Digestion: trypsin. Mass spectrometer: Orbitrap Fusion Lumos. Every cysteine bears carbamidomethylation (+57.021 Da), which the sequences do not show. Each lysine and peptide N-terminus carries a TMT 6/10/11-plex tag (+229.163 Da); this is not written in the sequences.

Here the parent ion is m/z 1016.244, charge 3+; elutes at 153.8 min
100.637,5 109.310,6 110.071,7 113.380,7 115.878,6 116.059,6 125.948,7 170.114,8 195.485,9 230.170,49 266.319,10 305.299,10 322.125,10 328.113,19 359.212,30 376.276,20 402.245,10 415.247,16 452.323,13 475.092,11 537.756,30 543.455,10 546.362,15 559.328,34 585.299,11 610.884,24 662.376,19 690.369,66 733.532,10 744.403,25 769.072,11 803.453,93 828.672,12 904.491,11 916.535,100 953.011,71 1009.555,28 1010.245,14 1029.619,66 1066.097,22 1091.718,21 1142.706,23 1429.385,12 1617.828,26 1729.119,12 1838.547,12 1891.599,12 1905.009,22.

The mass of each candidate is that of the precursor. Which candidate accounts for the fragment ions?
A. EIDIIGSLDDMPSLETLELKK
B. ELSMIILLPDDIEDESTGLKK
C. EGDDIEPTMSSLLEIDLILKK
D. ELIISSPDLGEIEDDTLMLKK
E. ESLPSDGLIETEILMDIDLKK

The answer is B, ELSMIILLPDDIEDESTGLKK. A count of matched b and y ions gives 3 for A, 18 for B, 3 for C, 3 for D and 4 for E.

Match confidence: very strong
Ions assigned: 230.17 (intact tag), 328.11 (internal PDD), 359.21 (b1+), 376.28 (y1+), 452.32 (y4++), 546.36 (y6++), 559.33 (b3+), 610.88 (y7++), 662.38 (a4+), 690.37 (b4+), 733.53 (y2+), 803.45 (b5+), 904.49 (y12++), 916.54 (b6+), 953.01 (y13++), 1009.56 (y14++), 1010.25 (precursor-H2O+++), 1029.62 (b7+), 1066.10 (y15++), 1091.72 (y6+), 1142.71 (b8+), 1905.01 (y13+)